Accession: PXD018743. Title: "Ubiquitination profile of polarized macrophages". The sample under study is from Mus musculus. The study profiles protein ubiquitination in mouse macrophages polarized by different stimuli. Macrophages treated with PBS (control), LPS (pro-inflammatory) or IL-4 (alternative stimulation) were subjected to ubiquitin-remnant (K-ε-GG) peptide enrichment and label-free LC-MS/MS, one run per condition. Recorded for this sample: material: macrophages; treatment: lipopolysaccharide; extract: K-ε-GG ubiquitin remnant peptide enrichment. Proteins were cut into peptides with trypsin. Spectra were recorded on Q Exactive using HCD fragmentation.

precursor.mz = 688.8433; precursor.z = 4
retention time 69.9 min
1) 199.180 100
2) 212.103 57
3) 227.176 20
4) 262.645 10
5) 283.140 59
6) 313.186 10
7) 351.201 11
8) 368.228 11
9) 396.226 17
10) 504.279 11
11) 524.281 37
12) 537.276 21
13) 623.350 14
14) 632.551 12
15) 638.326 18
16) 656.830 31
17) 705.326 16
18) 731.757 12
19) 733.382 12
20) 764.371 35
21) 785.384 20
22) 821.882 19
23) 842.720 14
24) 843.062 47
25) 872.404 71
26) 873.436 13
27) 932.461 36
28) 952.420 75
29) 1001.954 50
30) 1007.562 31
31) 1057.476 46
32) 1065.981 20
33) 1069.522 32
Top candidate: LIPNAIQVC(cam)TDSEK(gg)HFFTSFGAR 0.99
Modifications: carbamidomethylation on C9 and a diglycine remnant of ubiquitin on K14
Molecular formula: C122H186N34O37S
Precursor error: +0.1 ppm
Explained intensity: 78%
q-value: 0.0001
Observed mass: 2751.344 Da
Ions assigned: 537.28 y5; 638.33 y6; 785.38 y7; 932.46 y8; 1069.52 y9; 764.37 y12²⁺; 821.88 y13²⁺; 872.40 y14²⁺; 952.42 y15²⁺; 1001.95 y16²⁺; 1065.98 y17²⁺; 842.72 y21³⁺; 227.18 b2; 1057.48 y17-NH3²⁺; 199.18 a2; 212.10 internal PN; 283.14 internal PNA; 313.19 internal AIQ; 396.23 internal IPNA; 524.28 internal PNAIQ; 623.35 internal PNAIQV